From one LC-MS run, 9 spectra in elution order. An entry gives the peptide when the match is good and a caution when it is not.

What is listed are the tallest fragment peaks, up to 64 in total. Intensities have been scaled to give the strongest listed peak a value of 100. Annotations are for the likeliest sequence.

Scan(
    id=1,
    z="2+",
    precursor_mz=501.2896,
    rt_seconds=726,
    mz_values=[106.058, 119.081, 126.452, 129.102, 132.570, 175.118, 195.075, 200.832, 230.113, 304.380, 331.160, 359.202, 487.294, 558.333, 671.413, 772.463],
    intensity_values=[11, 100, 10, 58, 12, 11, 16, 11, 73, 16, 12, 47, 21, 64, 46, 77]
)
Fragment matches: 175.118 = y1 | 487.294 = y5 | 558.333 = y6 | 671.413 = y7 | 772.463 = y8 | 230.113 = b3 | 331.160 = b4
Likeliest peptide: AASTIAAAGLR
Estimated confidence: high, 95%

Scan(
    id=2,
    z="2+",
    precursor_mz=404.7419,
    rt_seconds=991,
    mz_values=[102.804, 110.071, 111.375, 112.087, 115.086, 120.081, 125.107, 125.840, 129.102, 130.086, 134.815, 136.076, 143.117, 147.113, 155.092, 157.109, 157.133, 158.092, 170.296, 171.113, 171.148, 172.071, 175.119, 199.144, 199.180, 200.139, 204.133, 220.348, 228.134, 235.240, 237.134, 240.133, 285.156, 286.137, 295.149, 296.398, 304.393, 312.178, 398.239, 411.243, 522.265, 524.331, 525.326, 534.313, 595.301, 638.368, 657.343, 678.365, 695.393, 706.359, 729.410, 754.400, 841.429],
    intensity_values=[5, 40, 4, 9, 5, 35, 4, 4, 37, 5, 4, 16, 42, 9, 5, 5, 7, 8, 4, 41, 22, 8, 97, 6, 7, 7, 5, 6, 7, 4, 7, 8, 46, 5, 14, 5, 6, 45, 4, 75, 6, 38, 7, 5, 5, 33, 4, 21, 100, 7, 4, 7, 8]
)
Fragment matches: 175.119 = y1 | 312.178 = y2 | 411.243 = y3 | 524.331 = y4 | 638.368 = y5 | 695.393 = y6 | 171.113 = b2 | 285.156 = b3 | 398.239 = b4 | 157.109 = y1-H2O | 158.092 = y1-NH3 | 295.149 = y2-NH3 | 678.365 = y6-NH3 | 143.117 = a2 | 172.071 = internal GN | 200.139 = internal NL-CO | 228.134 = internal NL | 237.134 = internal VH | 110.071 = Imm-H | 112.087 = Imm-R-NH3
Likeliest peptide: LGNLVHR
Estimated confidence: high, 95%

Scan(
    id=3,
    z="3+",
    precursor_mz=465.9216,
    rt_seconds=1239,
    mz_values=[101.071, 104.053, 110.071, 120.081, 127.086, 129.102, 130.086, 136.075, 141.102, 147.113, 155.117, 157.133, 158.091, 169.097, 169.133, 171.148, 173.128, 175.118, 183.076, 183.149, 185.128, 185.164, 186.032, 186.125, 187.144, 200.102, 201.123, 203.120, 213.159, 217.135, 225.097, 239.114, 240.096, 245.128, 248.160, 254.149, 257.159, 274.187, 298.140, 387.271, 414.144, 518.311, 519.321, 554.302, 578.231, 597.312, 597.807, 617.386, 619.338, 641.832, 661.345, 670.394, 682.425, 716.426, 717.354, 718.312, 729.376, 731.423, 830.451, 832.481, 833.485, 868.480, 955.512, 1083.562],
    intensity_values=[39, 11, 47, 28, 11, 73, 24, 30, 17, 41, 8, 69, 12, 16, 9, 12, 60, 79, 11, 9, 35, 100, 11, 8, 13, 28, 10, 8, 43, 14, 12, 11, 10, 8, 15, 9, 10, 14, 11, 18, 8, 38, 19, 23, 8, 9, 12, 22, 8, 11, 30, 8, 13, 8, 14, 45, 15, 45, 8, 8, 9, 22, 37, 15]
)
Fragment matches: none made
Likeliest peptide: not identified

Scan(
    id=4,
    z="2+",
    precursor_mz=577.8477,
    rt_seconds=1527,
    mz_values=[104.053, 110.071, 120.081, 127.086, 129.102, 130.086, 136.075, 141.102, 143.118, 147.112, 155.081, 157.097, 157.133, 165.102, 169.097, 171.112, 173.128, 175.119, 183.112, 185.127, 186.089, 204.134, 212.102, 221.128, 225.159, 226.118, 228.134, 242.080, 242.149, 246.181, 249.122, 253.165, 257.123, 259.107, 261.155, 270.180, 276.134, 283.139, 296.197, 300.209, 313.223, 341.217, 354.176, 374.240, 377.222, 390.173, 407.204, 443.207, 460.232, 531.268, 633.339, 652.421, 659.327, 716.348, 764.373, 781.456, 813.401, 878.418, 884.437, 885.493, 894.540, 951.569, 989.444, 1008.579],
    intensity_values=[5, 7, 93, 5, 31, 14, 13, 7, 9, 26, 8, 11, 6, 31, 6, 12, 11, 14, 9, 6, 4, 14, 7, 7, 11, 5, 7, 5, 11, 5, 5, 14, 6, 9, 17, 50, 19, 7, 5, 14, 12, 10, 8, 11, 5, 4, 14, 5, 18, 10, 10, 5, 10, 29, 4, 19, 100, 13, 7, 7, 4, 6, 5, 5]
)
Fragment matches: 147.112 = y1 | 204.134 = y2 | 261.155 = y3 | 374.240 = y4 | 781.456 = b7 | 894.540 = b8 | 951.569 = b9 | 1008.579 = b10 | 129.102 = y1-H2O | 130.086 = y1-NH3 | 253.165 = b2-NH3
Likeliest peptide: LRPTALELGGK
Estimated confidence: high, 95%

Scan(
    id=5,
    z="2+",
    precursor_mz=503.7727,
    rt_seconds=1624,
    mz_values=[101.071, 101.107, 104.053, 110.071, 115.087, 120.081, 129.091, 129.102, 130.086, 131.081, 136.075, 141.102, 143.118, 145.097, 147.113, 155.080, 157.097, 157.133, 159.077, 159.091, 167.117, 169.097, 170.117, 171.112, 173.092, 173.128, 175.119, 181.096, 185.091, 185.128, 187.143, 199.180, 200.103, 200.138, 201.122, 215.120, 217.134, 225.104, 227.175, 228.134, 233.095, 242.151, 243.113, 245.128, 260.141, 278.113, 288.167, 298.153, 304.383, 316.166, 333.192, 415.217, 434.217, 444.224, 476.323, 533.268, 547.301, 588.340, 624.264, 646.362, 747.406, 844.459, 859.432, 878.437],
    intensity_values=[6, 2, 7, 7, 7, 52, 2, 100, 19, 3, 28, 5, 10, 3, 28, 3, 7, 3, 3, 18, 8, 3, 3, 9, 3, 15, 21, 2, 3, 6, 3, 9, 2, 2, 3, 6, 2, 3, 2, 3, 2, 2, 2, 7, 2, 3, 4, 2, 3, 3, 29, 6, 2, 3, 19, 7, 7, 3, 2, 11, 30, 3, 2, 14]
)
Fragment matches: 147.113 = y1 | 333.192 = y2 | 533.268 = y4 | 646.362 = y5 | 747.406 = y6 | 878.437 = y7 | 260.141 = b2 | 129.102 = y1-H2O | 130.086 = y1-NH3 | 316.166 = y2-NH3 | 444.224 = y3-H2O | 243.113 = b2-NH3 | 101.107 = a1 | 415.217 = internal TLAE | 104.053 = Imm-M | 159.091 = Imm-W
Likeliest peptide: KMTLAEWK
Estimated confidence: high, 95%

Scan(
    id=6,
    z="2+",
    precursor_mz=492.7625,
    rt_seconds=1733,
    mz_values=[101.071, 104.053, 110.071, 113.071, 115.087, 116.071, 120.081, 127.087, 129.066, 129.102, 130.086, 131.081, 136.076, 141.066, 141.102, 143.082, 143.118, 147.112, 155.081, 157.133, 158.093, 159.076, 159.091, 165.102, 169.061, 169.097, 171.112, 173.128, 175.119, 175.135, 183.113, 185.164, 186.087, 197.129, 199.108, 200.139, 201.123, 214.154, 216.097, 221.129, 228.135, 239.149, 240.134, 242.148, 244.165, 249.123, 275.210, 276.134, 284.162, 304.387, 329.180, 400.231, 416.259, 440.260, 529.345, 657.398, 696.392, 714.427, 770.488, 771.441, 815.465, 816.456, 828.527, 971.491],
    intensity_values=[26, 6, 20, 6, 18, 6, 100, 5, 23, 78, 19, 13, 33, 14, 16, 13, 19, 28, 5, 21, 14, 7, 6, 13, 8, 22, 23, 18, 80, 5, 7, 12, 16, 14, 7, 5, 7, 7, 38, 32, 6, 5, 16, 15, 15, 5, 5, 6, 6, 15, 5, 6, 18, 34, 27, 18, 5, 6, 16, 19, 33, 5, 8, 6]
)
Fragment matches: none made
Likeliest peptide: no peptide assigned

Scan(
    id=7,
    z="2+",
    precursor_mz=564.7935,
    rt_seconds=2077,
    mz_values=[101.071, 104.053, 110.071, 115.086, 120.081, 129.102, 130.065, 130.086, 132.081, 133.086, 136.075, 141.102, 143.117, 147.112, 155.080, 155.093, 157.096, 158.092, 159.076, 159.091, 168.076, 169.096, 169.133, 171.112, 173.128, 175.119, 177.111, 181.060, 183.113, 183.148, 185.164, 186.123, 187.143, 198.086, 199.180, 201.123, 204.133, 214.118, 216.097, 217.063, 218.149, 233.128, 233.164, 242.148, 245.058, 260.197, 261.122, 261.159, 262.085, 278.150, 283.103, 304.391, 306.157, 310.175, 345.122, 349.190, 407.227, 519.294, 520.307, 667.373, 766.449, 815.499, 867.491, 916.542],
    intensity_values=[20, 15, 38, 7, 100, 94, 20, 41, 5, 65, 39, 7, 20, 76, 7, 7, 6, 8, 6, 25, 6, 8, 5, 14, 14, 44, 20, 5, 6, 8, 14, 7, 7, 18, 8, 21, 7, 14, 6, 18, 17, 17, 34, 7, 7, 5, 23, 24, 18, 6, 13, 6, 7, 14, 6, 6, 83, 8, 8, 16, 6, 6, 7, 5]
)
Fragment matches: 147.112 = y1 | 310.175 = y2 | 407.227 = y3 | 520.307 = y4 | 667.373 = y5 | 766.449 = y6 | 867.491 = y7 | 262.085 = b2 | 129.102 = y1-H2O | 130.086 = y1-NH3 | 198.086 = b2-CH4SO | 245.058 = b2-NH3 | 345.122 = b3-H2O | 104.053 = Imm-M | 120.081 = Imm-F | 136.075 = Imm-Y
Likeliest peptide: M[Oxidation]NTVFLPYK
Estimated confidence: high, 95%

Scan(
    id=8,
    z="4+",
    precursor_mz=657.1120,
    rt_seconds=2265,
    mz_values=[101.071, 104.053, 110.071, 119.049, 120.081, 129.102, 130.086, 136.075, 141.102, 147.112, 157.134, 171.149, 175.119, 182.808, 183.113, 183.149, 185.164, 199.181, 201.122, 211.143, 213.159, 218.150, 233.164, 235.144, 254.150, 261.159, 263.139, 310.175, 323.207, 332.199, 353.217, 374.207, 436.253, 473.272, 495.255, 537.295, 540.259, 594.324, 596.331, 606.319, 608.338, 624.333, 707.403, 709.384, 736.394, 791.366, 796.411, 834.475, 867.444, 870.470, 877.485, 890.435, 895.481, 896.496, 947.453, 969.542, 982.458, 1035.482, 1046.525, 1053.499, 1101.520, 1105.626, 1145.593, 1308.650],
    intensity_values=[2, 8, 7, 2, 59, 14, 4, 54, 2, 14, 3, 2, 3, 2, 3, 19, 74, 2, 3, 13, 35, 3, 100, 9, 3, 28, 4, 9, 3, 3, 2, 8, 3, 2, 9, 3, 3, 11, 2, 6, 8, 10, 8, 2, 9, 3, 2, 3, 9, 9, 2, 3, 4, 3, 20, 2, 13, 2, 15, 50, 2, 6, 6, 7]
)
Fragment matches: 147.112 = y1 | 310.175 = y2 | 540.259 = y4 | 791.366 = y6 | 890.435 = y7 | 947.453 = y8 | 1046.525 = y9 | 1145.593 = y10 | 1308.650 = y11 | 213.159 = b2 | 129.102 = y1-H2O | 130.086 = y1-NH3 | 185.164 = a2 | 323.207 = internal PPK | 374.207 = internal PIY | 473.272 = internal VPIY | 624.333 = internal PPKDSV | 110.071 = Imm-H | 136.075 = Imm-Y
Likeliest peptide: VIISAPPKDSVPIYVVGVNHTEYK
Estimated confidence: high, 90%

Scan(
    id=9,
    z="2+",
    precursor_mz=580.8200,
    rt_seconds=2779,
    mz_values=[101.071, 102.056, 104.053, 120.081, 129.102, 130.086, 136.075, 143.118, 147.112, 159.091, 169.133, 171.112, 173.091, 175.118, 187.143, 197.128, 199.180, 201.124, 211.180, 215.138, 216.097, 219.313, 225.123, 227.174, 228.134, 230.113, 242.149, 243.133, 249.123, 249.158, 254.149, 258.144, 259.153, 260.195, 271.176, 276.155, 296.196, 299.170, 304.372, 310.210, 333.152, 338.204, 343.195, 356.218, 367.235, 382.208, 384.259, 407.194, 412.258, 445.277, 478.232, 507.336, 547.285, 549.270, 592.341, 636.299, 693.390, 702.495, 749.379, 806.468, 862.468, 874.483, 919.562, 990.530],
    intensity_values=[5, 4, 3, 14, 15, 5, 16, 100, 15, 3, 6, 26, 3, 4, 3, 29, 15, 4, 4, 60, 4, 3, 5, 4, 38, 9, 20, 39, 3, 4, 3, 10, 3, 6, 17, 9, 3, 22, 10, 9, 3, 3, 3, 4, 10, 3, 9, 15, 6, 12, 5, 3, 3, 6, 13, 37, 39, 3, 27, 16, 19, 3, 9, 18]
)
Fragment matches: 147.112 = y1 | 276.155 = y2 | 636.299 = y6 | 749.379 = y7 | 862.468 = y8 | 990.530 = y10 | 171.112 = b2 | 228.134 = b3 | 299.170 = b4 | 412.258 = b5 | 129.102 = y1-H2O | 130.086 = y1-NH3 | 258.144 = y2-H2O | 143.118 = a2 | 271.176 = a4 | 384.259 = a5 | 199.180 = internal LI-CO | 227.174 = internal LI | 242.149 = internal IGA | 102.056 = Imm-E | 104.053 = Imm-M
Likeliest peptide: GIGALIAAAM[Oxidation]EK
Estimated confidence: high, 90%

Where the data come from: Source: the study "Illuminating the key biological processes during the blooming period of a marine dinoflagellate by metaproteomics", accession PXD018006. The biological material was derived from Prorocentrum donghaiense. Recorded for this sample: material: cells (field phytoplankton); setting: coastal sea, dinoflagellate bloom area; extract: tryptic peptides, high-pH reversed-phase fraction. Enzyme: trypsin. Fragment spectra were generated by HCD and measured on Q Exactive HF.